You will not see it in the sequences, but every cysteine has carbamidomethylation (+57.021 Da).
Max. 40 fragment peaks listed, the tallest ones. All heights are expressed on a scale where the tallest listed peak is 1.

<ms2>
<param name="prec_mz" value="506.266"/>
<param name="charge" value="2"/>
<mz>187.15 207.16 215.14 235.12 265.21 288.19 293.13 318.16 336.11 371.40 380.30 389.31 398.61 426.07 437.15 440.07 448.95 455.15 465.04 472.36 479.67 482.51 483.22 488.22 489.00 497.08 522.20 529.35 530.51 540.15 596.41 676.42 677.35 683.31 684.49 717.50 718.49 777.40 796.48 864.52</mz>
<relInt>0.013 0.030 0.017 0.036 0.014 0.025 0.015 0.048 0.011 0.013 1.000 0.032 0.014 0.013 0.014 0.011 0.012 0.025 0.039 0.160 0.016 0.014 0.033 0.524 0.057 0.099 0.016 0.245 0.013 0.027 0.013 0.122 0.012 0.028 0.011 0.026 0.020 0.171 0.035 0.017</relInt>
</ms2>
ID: FSTFGPSLR
Probability: 99%
Monoisotopic mass: 1010.5185 Da | Species: Oryza sativa | Precursor neutral mass: 1010.517 Da
Peak labels: 288.19 is y2 | 472.36 is y4 | 529.35 is y5 | 676.42 is y6 | 777.40 is y7 | 389.31 is y7++ | 235.12 is b2 | 483.22 is b4 | 540.15 is b5 | 380.30 is y7-H2O++ | 318.16 is b3-H2O | 207.16 is a2 | 497.08 is prec-H2O++ | 530.51 is y5 isotope | 677.35 is y6 isotope

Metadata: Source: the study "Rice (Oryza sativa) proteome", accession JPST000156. The sample analysed here came from Oryza sativa. Conditions of this sample: material: undifferentiated cultured cells; extract: tryptic digest. Proteins were cut into peptides with trypsin. Instrument of acquisition: LTQ Orbitrap. The fragment scans are low resolution (about ±0.5 m/z).